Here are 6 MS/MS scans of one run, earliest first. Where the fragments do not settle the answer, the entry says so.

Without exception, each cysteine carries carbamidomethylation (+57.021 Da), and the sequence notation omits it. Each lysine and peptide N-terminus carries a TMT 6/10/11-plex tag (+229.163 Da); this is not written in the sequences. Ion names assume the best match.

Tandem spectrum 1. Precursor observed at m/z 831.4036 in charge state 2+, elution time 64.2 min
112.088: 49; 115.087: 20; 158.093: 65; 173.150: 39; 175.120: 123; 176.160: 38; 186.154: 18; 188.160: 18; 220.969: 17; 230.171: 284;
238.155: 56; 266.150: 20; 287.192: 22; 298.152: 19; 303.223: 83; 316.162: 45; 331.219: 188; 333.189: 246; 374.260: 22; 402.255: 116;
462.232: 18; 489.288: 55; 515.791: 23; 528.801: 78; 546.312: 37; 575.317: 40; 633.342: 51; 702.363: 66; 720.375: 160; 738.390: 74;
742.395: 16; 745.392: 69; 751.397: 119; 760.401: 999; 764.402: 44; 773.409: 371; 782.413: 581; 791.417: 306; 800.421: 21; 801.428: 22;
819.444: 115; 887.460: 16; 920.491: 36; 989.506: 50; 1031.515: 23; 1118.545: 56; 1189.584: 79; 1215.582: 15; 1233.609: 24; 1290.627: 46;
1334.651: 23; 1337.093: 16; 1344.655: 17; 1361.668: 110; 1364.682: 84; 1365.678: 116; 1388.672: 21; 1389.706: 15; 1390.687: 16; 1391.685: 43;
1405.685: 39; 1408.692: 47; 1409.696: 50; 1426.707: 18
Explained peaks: prec-H3PO4²⁺ (782.413); tag ion (230.171); y_3 (333.189); b_1 (331.219); b_6 (720.375); y_1 (175.120); b_2 (402.255); b_7 (819.444); a_1 (303.223); y_7-H3PO4 (745.392); b_6-H2O (702.363); y_1-NH3 (158.093); b_3 (489.288); b_5 (633.342); b_9-H3PO4 (989.506); imm. R-NH3 (112.088); y_3-NH3 (316.162); y_5 (575.317); b_4 (546.312); b_8 (920.491); y_13-H3PO4 (1233.609); a_2 (374.260); b_7-H2O (801.428); y_4 (462.232); b_13-H3PO4 (1389.706)
Best candidate: TASGSSVTS(+79.97)LEGTR
Confidence: strong, 95%
Mods: phosphorylation on S9
Residues the ladder does not order: G12-T13

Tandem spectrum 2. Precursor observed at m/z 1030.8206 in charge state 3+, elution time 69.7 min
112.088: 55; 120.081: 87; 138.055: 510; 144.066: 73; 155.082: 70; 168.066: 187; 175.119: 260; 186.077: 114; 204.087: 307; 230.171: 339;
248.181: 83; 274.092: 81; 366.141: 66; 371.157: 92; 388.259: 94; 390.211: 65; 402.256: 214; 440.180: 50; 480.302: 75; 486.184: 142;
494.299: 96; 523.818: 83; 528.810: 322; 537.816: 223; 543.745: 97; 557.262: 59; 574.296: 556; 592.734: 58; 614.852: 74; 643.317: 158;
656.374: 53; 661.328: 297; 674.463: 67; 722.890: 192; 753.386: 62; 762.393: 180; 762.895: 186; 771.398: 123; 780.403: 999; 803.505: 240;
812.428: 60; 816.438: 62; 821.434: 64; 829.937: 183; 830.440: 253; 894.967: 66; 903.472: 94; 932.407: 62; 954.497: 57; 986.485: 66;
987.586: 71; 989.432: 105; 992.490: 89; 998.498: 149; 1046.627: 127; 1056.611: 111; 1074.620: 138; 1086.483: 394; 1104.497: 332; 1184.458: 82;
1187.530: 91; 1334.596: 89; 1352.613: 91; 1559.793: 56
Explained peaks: b_11²⁺ (780.403); y_5 (574.296); y_11-H3PO4 (1086.483); tag ion (230.171); b_6-H2O²⁺ (528.810); y_1 (175.119); b_12²⁺ M+1 (830.440); b_3 (803.505); b_6²⁺ (537.816); b_3²⁺ (402.256); b_10²⁺ (722.890); b_12²⁺ (829.937); y_6-H3PO4 (643.317); PGTDD internal (486.184); b_6 (1074.620); a_6 (1046.627); b_11-H2O²⁺ (771.398); b_6-H2O (1056.611); y_10-H3PO4 (989.432); y_11-H3PO4²⁺ (543.745); b_5²⁺ (494.299); b_13²⁺ (903.472); PGTD internal (371.157); y_12-H3PO4 (1187.530); y_13-H3PO4 (1334.596); imm. F (120.081); y_11 (1184.458); b_8²⁺ (614.852); b_5 (987.586); PG internal (155.082); b_2 (674.463); y_3 (390.211); y_9-H3PO4 (932.407); y_11²⁺ (592.734); b_11 (1559.793); imm. R-NH3 (112.088); b_9-H2O²⁺ (656.374)
Best candidate: SKEPSSPGTDDVFTPGSSDS(+79.97)PSSQR
Confidence: weak, 40%
Alternatives: SKEPSSPGTDDVFTPGSS(+79.97)DSPSSQR - very weak, 30%; SKEPSSPGTDDVFTPGS(+79.97)SDSPSSQR - very weak, 25%

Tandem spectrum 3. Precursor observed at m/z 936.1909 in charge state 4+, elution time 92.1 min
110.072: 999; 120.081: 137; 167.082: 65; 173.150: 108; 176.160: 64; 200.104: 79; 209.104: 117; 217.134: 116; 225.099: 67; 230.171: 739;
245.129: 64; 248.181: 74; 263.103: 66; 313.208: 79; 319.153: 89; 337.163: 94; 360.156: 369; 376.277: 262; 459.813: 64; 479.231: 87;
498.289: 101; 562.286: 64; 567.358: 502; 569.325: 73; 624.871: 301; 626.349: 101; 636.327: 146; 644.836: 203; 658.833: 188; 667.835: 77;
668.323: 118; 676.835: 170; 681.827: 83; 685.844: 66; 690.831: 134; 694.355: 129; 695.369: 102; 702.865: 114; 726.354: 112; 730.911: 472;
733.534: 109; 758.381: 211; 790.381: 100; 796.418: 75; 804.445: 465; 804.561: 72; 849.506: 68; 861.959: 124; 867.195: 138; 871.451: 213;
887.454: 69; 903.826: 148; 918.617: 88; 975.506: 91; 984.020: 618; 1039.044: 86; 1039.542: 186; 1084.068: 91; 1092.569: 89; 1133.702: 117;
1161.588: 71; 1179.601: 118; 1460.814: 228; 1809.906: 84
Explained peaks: imm. H (110.072); tag ion (230.171); y_13²⁺ (984.020); y_6²⁺ (567.358); y_9²⁺ (730.911); y_10²⁺ (804.445); PFD internal (360.156); y_7²⁺ (624.871); y_1 (376.277); y_9 (1460.814); y_14-NH3²⁺ (1039.542); imm. F (120.081); y_11²⁺ (861.959); HA internal (209.104); y_6 (1133.702); PF-CO internal (217.134); y_2 (733.534); b_3-CH4SO (498.289); b_5-CH4SO (626.349); HAQ internal (337.163); y_13-NH3²⁺ (975.506); y_4 (918.617); y_14-H2O²⁺ (1039.044); QA internal (200.104); b_4-CH4SO (569.325); FD internal (263.103); y_4²⁺ (459.813); PF internal (245.129); b_3 (562.286)
Best candidate: M(+15.99)GQAGS(+79.97)TISNS(+79.97)HAQPFDFPDDSQNAKK
Confidence: very weak, 25%
Alternatives: M(+15.99)GQAGS(+79.97)TIS(+79.97)NSHAQPFDFPDDSQNAKK - very weak, 25%; M(+15.99)GQAGS(+79.97)T(+79.97)ISNSHAQPFDFPDDSQNAKK - very weak, 15%; M(+15.99)GQAGST(+79.97)ISNS(+79.97)HAQPFDFPDDSQNAKK - very weak, 10%

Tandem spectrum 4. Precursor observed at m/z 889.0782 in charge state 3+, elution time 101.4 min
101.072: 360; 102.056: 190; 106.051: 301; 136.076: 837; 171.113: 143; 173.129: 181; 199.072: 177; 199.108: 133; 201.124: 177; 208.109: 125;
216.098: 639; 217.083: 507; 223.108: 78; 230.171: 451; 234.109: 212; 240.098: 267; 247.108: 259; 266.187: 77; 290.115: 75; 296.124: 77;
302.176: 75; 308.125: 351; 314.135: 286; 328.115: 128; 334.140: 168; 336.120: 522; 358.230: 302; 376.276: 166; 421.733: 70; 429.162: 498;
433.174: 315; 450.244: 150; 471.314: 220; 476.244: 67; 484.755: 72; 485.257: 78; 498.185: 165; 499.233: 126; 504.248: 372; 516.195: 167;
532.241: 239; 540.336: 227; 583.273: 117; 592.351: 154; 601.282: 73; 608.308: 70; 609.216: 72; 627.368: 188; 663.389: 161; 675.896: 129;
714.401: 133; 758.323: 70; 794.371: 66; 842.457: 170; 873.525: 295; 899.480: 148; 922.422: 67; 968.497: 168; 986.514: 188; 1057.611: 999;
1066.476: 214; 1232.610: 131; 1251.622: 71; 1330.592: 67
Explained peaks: imm. Y (136.076); y_2-H2O (216.098); y_2-NH3 (217.083); PTDD internal (429.162); tag ion (230.171); imm. Q (101.072); GSY internal (308.125); b_1 (358.230); y_1 (106.051); PTD internal (314.135); b_3-H3PO4 (540.336); b_2 (471.314); b_8-H2O (1066.476); y_2 (234.109); imm. E (102.056); b_8-H3PO4 (986.514); b_4-H3PO4 (627.368); b_6-H3PO4 (842.457); PTDDS internal (516.195); b_7-H3PO4 (899.480); b_5-H3PO4 (714.401); PTD-H2O internal (296.124); GSY-H2O internal (290.115); b_6-H2O (922.422); b_10-H2O (1330.592); b_5-H2O (794.371)
Best candidate: QLS(+79.97)SSQGSYTVVQPTDDSLEQS
Confidence: moderate, 75%
Alternatives: QLSS(+79.97)SQGSYTVVQPTDDSLEQS - very weak, 15%; QLSSS(+79.97)QGSYTVVQPTDDSLEQS - very weak, 5%

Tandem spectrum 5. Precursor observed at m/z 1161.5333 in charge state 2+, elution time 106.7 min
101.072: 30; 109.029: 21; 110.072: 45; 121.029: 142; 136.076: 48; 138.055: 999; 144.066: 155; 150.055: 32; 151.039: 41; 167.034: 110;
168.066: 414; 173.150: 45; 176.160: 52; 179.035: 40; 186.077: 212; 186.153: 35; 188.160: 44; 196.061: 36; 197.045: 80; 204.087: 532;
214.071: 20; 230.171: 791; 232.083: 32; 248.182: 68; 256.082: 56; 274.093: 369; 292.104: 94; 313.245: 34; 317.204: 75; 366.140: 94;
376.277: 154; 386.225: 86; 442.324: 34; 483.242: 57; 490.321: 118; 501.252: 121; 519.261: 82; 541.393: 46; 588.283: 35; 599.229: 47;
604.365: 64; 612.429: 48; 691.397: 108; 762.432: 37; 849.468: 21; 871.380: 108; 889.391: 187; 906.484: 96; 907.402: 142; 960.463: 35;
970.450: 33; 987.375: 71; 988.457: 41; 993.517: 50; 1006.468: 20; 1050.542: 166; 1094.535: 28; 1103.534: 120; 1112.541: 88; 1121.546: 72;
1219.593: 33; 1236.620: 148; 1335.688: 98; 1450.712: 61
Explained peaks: tag ion (230.171); b_6-H3PO4 (889.391); y_9 (1050.542); y_1 (376.277); y_10 (1236.620); b_3-H3PO4 (501.252); y_2 (490.321); y_4 (691.397); y_11 (1335.688); y_7 (906.484); prec-H3PO4²⁺ (1112.541); b_2-H3PO4 (386.225); b_1 (317.204); b_6 (987.375); y_3 (604.365); y_12 (1450.712); y_8 (993.517); b_3 (599.229); b_7-H3PO4 (988.457); y_5 (762.432); b_4-H3PO4 (588.283); y_10-NH3 (1219.593); y_6 (849.468)
Best candidate: SS(+79.97)DSWDVWGSGSASNNK
Confidence: moderate, 65%
Alternatives: SSDS(+79.97)WDVWGSGSASNNK - very weak, 25%

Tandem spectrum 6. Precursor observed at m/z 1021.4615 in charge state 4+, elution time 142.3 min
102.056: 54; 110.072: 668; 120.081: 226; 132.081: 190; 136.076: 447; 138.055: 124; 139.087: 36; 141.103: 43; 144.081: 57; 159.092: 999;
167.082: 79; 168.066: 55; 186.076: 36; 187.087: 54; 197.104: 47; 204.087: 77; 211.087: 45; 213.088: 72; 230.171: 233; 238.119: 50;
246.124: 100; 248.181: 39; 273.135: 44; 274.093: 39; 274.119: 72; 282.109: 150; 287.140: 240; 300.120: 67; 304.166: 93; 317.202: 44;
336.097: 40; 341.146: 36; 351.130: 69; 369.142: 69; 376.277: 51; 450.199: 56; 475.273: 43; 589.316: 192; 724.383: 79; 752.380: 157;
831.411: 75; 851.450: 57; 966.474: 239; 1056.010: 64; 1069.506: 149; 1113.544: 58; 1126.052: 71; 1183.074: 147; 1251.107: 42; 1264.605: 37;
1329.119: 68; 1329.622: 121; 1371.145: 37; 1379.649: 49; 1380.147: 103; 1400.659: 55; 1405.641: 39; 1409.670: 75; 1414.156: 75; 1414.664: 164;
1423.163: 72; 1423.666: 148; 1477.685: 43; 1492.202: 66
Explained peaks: imm. W (159.092); imm. H (110.072); imm. Y (136.076); b_7 (966.474); tag ion (230.171); imm. F (120.081); b_4 (589.316); b_23-NH3²⁺ (1414.664); b_5 (752.380); PDS-H2O internal (282.109); b_17²⁺ (1069.506); b_23²⁺ M+1 (1423.666); b_19²⁺ (1183.074); b_21²⁺ M+1 (1329.622); b_22²⁺ M+1 (1380.147); SW-CO internal (246.124); y_2 (304.166); a_5 (724.383); b_23-H2O²⁺ (1414.156); b_13²⁺ (831.411); SW internal (274.119); b_23²⁺ (1423.163); PD internal (213.088); b_18²⁺ (1126.052); b_21²⁺ (1329.119); PDS internal (300.120); b_8 (1113.544); b_6 (851.450); imm. E (102.056); b_22²⁺ (1379.649); b_1 (317.202); b_3 (475.273); PAS(+79.97) internal (336.097); b_20²⁺ (1264.605); b_22-NH3²⁺ (1371.145)
Best candidate: STGNYVDFYSAARPYSELNYETSHYPAS(+79.97)PDSWV
Confidence: moderate, 70%
Alternatives: STGNYVDFYSAARPYSELNYETSHY(+79.97)PASPDSWV - very weak, 15%; STGNYVDFYSAARPYSELNYETSHYPASPDS(+79.97)WV - very weak, 10%

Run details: Origin (species): Mus musculus. Digestion of the proteins employed trypsin. For these spectra the fragmentation method was HCD.